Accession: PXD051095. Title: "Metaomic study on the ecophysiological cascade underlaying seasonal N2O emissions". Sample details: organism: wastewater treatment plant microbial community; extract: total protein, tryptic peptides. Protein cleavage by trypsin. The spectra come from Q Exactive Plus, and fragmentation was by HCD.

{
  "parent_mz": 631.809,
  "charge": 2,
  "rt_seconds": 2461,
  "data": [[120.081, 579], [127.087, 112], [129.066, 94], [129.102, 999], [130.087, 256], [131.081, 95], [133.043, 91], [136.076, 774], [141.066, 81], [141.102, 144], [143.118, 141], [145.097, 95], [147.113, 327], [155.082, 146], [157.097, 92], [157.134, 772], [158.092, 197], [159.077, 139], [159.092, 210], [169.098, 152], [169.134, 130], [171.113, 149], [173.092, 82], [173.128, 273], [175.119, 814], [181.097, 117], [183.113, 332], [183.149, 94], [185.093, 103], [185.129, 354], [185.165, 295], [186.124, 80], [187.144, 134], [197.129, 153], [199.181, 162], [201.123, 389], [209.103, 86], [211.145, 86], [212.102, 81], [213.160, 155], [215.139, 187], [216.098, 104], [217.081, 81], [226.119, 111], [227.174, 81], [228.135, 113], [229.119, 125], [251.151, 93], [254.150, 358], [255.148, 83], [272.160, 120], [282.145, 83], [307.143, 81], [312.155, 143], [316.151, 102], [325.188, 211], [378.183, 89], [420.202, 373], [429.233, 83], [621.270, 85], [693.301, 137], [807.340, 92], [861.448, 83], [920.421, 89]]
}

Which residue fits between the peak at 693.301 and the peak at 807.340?
Peak-to-peak difference 114.039; matches asparagine (N), residue mass 114.043.

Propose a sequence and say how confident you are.
AISALNGTDMGGR
ID confidence: 99%
Runners-up: none

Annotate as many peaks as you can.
[(157.134, "a2"), (158.092, "y1-NH3"), (175.119, "y1"), (185.129, "b2"), (254.150, "b3-H2O"), (272.160, "b3"), (325.188, "b4-H2O"), (420.202, "y4"), (693.301, "y7"), (807.340, "y8"), (920.421, "y9")]

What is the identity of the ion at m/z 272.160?
m/z 272.160: b3, the first 3 residues (AIS), charge 1+.

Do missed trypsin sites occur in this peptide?
Missed cleavages: none.

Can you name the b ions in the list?
b2 and b3.

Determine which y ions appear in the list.
y1, y4, y7, y8 and y9.